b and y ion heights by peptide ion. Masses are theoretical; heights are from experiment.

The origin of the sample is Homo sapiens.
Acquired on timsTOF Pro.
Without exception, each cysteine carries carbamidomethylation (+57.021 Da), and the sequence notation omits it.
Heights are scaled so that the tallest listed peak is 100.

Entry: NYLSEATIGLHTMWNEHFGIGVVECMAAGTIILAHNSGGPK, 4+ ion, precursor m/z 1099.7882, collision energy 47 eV
1430.165(100.0%)(b25²⁺) 1106.632(10.4%)(y11) 993.548(44.8%)(y10) 949.463(100.0%)(b9) 913.948(88.5%)(y18²⁺)
880.464(42.7%)(y9) 478.230(77.1%)(b4)

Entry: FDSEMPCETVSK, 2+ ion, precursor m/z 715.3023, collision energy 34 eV
1282.529(7.6%)(y11) 1167.502(28.6%)(y10) 951.427(67.2%)(y8) 820.387(100.0%)(y7) 723.334(41.2%)(y6)
479.177(49.6%)(b4) 434.261(82.4%)(y4)

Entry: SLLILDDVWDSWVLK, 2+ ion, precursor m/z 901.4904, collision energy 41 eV
1375.689(20.7%)(y11) 1262.605(47.9%)(y10) 1147.578(100.0%)(y9) 1055.577(42.8%)(b9) 1032.551(60.7%)(y8)
933.483(32.2%)(y7) 869.498(9.3%)(b8) 747.404(61.4%)(y6) 632.377(95.0%)(y5) 427.292(85.0%)(b4)
314.207(58.6%)(b3)

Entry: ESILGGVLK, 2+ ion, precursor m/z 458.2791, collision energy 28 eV
699.476(100.0%)(y7) 586.392(87.8%)(y6) 473.308(51.8%)(y5) 443.250(68.9%)(b4) 260.197(54.2%)(y2)

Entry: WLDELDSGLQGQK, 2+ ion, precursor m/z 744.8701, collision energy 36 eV
1302.654(54.8%)(y12) 1189.570(88.7%)(y11) 1157.547(46.1%)(b10) 1074.543(99.1%)(y10) 945.500(83.5%)(y9)
832.416(100.0%)(y8) 772.351(51.3%)(b6) 657.324(65.2%)(b5) 630.357(76.5%)(y6) 544.240(27.0%)(b4)
460.251(94.8%)(y4)

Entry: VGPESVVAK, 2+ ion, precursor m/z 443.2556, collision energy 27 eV
786.436(20.2%)(y8) 729.414(72.6%)(y7) 668.361(21.8%)(b7) 632.361(59.7%)(y6) 503.319(100.0%)(y5)
317.218(36.3%)(y3)

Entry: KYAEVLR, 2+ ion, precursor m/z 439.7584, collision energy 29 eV
750.414(100.0%)(y6) 591.314(21.4%)(b5) 587.351(56.1%)(y5) 516.314(40.1%)(y4) 387.271(37.6%)(y3)
288.203(15.8%)(y2)

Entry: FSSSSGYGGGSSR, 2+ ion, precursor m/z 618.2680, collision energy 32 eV
1088.460(26.3%)(y12) 1001.428(61.4%)(y11) 914.396(42.5%)(y10) 827.364(32.6%)(y9) 740.332(100.0%)(y8)
683.311(47.7%)(y7) 520.247(41.1%)(y6) 463.226(43.5%)(y5)

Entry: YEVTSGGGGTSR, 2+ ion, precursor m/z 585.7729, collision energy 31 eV
1007.475(23.6%)(y11) 878.433(88.7%)(y10) 779.364(58.4%)(y9) 678.317(100.0%)(y8) 591.284(60.2%)(y7)
534.263(26.4%)(y6) 493.229(31.0%)(b4) 477.242(20.4%)(y5) 420.220(38.4%)(y4) 392.182(33.1%)(b3)
293.113(25.0%)(b2)

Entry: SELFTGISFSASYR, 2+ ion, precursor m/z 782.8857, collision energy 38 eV
1235.605(30.4%)(y11) 1088.537(60.8%)(y10) 987.489(100.0%)(y9) 930.468(63.1%)(y8) 835.420(26.3%)(b8)
817.384(37.3%)(y7) 748.388(25.8%)(b7) 730.352(47.0%)(y6) 635.304(34.6%)(b6) 578.282(39.6%)(b5)
496.251(26.7%)(y4) 477.234(34.1%)(b4) 425.214(53.9%)(y3) 330.166(97.7%)(b3)

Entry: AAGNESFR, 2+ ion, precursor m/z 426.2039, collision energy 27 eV
780.363(58.6%)(y7) 709.326(100.0%)(y6) 652.305(62.9%)(y5) 538.262(64.6%)(y4) 409.219(83.6%)(y3)

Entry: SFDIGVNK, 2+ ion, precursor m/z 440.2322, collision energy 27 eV
792.425(26.1%)(y7) 645.357(54.3%)(y6) 530.330(75.5%)(y5) 417.246(100.0%)(y4) 350.135(34.7%)(b3)
261.156(50.2%)(y2) 235.108(37.5%)(b2)